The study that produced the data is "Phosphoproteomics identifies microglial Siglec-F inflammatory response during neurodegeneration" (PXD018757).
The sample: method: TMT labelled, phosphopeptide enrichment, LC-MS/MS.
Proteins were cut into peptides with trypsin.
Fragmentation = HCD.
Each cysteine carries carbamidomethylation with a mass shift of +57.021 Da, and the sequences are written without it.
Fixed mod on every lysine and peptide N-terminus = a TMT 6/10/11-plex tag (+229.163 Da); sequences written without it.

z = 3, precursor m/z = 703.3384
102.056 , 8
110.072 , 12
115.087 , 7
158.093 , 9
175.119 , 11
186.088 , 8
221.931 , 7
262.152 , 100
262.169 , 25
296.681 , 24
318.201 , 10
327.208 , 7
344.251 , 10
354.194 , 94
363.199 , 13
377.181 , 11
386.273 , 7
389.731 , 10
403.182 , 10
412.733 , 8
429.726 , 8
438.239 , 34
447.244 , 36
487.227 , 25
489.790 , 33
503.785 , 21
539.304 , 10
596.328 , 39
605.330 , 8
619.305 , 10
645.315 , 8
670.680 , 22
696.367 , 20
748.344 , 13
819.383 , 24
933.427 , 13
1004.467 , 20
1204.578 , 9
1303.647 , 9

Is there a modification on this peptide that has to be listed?
Yes. To report: phosphorylation on S3.

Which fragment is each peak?
175.119 → y1 +R
262.152 → y2 +S
377.181 → y3 +D
619.305 → y5 +LE
748.344 → y6 +E
819.383 → y7 +A
933.427 → y8 +N
1004.467 → y9 +A
1204.578 → y11 +SL
1303.647 → y12 +V
386.273 → b1 +R
262.169 → b2^2 +H
403.182 → b4^2 +S(ph)D
645.315 → b9^2
158.093 → y1-17
296.681 → b3-98^2
354.194 → b4-98^2
447.244 → b6-98^2
487.227 → b6-18^2
503.785 → b7-98^2
539.304 → b8-98^2
596.328 → b9-98^2
696.367 → b11-98^2
670.680 → precursor-98^3
186.088 → int AN
102.056 → imm(E)
110.072 → imm(H)

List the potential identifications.
#1 RHS(ph)DVSLANAELEDSR	98%

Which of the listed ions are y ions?
y1, y2, y3, y5, y6, y7, y8, y9, y11 and y12.